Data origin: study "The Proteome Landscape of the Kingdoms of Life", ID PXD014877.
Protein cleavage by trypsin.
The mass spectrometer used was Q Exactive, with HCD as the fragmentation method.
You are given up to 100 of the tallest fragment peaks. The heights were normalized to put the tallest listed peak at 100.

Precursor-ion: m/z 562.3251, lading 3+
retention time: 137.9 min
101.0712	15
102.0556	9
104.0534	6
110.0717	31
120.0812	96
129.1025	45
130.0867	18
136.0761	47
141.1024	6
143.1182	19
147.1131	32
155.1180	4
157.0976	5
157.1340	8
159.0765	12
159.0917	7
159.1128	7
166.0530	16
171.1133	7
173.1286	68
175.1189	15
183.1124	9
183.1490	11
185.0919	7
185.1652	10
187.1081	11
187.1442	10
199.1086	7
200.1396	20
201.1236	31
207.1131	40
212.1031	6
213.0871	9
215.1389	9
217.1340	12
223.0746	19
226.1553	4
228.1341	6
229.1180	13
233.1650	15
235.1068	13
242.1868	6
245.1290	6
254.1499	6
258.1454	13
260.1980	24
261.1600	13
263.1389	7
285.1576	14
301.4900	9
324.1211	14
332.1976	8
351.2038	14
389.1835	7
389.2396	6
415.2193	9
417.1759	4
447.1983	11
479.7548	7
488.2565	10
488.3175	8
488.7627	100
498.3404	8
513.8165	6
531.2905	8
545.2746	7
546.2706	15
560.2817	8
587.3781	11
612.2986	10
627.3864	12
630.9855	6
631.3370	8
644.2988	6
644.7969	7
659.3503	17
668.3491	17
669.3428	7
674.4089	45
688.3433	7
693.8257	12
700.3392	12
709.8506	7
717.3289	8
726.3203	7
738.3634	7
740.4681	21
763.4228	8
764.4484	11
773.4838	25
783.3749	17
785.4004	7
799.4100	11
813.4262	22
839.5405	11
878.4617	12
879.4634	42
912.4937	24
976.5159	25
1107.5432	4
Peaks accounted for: 674.4089 y6 | 129.1025 y1-H2O | 147.1131 y1 | 110.0717 imm H | 773.4838 y7 | 260.1980 y2 | 912.4937 b9 | 813.4262 b8 | 130.0867 y1-NH3 | 659.3503 b6 | 183.1490 a2 | 587.3781 y5 | 102.0556 imm E | 560.2817 b5 | 513.8165 y10^2 | 242.1868 y2-H2O | 389.2396 y3
Peptide call: LPPHDVPGVVSVVELK, 99%
Modifications: none
Mass error: -1.5 ppm
Share of listed intensity explained: 22%
Cleavages seen: 9 of 15
Precursor neutral mass: 1683.953 Da
Order not shown by the fragments: L1-D5, P7-G8
Probable co-eluting peptide: VGQVLELPLR, charge 2, m/z 562.35; its peaks: 157.0976 b2 | 175.1189 y1 | 285.1576 b3 | 498.3404 y4 | 627.3864 y5 | 740.4681 y6 | 839.5405 y7